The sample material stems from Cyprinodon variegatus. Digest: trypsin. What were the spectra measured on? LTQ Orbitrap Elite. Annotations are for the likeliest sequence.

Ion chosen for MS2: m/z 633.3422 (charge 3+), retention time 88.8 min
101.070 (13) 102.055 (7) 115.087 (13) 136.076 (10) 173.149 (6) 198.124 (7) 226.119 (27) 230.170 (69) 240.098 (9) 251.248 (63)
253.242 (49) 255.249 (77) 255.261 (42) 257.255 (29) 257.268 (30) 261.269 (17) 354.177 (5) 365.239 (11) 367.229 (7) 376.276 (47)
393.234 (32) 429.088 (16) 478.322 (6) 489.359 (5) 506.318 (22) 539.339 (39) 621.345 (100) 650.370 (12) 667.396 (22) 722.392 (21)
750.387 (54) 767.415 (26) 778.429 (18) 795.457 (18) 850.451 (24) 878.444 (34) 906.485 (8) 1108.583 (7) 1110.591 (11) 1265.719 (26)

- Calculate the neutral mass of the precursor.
  Result 1897.005 Da; calc: (m/z − 1.00728) × 3.

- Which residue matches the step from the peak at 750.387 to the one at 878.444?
  Observed 128.057, residue mass 128.059, matched to glutamine (Q).

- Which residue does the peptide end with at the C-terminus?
  K, that is, lysine.

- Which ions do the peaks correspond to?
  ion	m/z
y1 +K(tmt)	376.28
y2 +Y	539.34
y3 +Q	667.40
y4 +Q	795.46
b1 +(tmt)-Y	393.23
b2 +I	506.32
b3 +D	621.35
b4 +E	750.39
b5 +Q	878.44
y3-NH3	650.37
y4-NH3	778.43
y5-NH3	906.49
a1	365.24
a2	478.32
a4	722.39
a5	850.45
int. QP-CO	198.12
int. QP	226.12
int. QPQ	354.18
immonium Q	101.07
immonium E	102.06
immonium Y	136.08
tag ion	230.17

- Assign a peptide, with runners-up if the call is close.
  (tmt)-YIDEQPQQQYK(tmt)
Assignment confidence: firm

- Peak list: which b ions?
  b1, b2, b3, b4 and b5.

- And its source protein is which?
  Protein NATD1 (A0A3Q2G7Z1), residues 114 to 124.